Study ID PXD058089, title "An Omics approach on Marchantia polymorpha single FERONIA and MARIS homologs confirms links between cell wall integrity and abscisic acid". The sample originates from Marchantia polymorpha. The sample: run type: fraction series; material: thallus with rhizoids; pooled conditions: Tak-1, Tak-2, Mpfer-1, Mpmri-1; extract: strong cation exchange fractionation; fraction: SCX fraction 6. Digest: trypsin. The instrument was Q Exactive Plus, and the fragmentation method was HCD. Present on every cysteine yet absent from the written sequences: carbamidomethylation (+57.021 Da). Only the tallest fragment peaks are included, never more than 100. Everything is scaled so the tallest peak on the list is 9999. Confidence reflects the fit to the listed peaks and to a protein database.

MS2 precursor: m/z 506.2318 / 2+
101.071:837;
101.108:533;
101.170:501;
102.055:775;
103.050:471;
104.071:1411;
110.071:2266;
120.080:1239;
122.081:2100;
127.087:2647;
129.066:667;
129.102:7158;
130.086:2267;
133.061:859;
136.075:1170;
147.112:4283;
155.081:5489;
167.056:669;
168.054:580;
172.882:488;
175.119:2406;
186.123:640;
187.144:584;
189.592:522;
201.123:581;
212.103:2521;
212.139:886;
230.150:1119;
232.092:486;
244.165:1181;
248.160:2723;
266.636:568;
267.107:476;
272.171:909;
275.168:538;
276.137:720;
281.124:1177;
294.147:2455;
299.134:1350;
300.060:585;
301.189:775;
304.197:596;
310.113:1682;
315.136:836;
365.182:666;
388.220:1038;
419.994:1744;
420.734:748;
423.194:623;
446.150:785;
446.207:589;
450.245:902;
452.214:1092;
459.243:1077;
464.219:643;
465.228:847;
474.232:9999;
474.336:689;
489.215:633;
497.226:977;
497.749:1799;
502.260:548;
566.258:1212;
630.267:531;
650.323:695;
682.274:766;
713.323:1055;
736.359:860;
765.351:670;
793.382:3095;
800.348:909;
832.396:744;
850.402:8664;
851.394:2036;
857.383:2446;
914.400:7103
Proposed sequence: PGGSFNSAM(ox)K (very high)
Calculated mass: 1010.4491 Da
Mass error: -0.1 ppm
Share of listed intensity explained: 62%
Cleavages seen: 9 of 9
Protein match: RRM domain-containing protein (AXG93_3102s1600, A0A176W9H5)
Neutral mass: 1010.449 Da
Residues the ladder does not order: none
Peak identities: 474.23 (p-64^2), 850.40 (y9-64), 129.10 (y1-18), 914.40 (y9), 155.08 (b2), 147.11 (y1), 793.38 (y8-64), 127.09 (a2), 212.10 (b3), 294.15 (y2), 857.38 (y8), 130.09 (y1-17), 299.13 (b4), 120.08 (immonium F), 566.26 (y5), 281.12 (b4-18), 230.15 (y2-64), 452.21 (y4), 713.32 (y6), 388.22 (y4-64), 497.23 (p-18^2), 800.35 (y7), 736.36 (y7-64), 276.14 (y2-18), 365.18 (y3), 446.21 (b5), 502.26 (y5-64), 101.11 (immonium K)